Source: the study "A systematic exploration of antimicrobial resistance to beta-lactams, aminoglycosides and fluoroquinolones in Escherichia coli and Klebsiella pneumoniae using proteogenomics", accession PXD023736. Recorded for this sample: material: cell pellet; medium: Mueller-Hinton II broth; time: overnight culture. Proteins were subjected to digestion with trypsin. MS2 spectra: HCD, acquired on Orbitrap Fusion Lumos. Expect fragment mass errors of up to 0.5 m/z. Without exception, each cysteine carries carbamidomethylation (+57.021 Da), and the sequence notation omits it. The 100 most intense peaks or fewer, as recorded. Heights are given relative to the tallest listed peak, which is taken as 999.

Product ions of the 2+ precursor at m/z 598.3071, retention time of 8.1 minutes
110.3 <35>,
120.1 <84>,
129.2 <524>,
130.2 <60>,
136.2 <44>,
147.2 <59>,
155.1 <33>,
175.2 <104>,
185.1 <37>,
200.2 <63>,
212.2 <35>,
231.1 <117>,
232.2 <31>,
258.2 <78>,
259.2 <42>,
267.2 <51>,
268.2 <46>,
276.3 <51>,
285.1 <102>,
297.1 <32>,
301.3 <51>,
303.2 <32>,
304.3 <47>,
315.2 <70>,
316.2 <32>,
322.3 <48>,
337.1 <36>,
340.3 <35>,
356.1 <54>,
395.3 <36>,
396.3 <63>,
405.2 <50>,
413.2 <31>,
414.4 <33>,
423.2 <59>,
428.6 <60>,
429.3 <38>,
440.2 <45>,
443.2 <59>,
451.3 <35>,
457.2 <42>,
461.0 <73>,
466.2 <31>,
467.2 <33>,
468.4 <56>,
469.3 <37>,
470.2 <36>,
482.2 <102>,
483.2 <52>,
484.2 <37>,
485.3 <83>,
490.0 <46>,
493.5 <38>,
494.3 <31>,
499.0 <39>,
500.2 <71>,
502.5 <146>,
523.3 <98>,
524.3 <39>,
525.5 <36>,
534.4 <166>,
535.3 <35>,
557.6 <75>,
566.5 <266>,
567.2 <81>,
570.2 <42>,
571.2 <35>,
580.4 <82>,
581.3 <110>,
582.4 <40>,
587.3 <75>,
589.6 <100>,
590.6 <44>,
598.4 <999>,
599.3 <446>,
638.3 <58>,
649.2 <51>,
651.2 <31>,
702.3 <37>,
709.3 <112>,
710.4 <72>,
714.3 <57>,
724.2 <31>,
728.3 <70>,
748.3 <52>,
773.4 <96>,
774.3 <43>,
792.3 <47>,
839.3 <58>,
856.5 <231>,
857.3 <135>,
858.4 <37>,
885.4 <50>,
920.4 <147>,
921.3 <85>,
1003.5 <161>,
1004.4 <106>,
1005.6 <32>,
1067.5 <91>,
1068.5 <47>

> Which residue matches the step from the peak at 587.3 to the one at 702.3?
The match is aspartate (D): gap 115.0, residue mass 115.0.

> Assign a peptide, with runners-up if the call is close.
KFFADM(+15.99)HRK, near certain, 99%

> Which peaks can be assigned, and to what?
147.2: y1, 303.2: y2, 440.2: y3, 587.3: y4, 702.3: y5, 773.4: y6, 920.4: y7, 461.0: y7++, 1067.5: y8, 534.4: y8++, 276.3: b2, 423.2: b3, 129.2: y1-H2O, 285.1: y2-H2O, 570.2: y4-NH3, 258.2: b2-H2O, 405.2: b3-H2O, 395.3: a3, 466.2: a4, 589.6: precursor-H2O++, 120.1: immonium F, 774.3: y6 isotope, 921.3: y7 isotope, 1068.5: y8 isotope